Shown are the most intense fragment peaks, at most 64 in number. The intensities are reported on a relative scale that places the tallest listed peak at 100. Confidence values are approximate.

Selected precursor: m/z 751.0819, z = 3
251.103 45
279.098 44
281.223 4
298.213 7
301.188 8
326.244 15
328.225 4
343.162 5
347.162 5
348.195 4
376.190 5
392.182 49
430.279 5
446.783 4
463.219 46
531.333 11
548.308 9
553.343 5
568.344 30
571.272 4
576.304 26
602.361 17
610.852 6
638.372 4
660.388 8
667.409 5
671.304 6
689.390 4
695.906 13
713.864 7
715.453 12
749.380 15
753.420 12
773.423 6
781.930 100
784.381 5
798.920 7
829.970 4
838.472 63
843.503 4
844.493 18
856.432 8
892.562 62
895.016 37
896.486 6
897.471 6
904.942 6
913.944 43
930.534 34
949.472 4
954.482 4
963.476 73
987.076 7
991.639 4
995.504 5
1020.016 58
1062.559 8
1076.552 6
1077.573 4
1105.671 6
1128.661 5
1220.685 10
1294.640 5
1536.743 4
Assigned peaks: a2 251.10, b2 279.10, internal LAL 298.21, y3 301.19, internal GDAV 343.16, internal YLA 348.20, b3 392.18, y9^2+ 446.78, b4 463.22, a5 548.31, y11^2+ 553.34, y6 568.34, b5 576.30, y12^2+ 610.85, y13^2+ 660.39, y7 667.41, b6 689.39, y14^2+ 695.91, y15^2+ 753.42, y16-NH3^2+ 773.42, y16^2+ 781.93, y17^2+ 838.47, y9 892.56, y18^2+ 895.02, y19^2+ 930.53, y20^2+ 987.08, y10 991.64, y11 1105.67
Putative peptide: DYLALIGDAVDNVPKVPGIGPK
Confidence in the match: very high, 99%
Modifications: none
Theoretical neutral mass: 2250.2260 Da
Bond coverage: 15 of 21
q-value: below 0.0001
Precursor neutral mass: 2250.224 Da
Residues whose order the peaks leave open: D1-Y2, P14-K15, P17-I19, G20-K22

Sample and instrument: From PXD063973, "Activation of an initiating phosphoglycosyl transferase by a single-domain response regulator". The sample analysed here came from Myxococcus xanthus DK 1622. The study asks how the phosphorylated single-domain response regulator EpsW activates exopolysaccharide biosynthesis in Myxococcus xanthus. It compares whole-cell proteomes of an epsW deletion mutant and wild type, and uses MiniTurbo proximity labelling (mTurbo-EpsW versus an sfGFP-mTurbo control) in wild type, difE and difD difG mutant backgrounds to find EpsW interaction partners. Recorded for this sample: strain: DK1622 background; material: cells. Cleavage enzyme: trypsin. Instrument and fragmentation method: Orbitrap Exploris 480, HCD.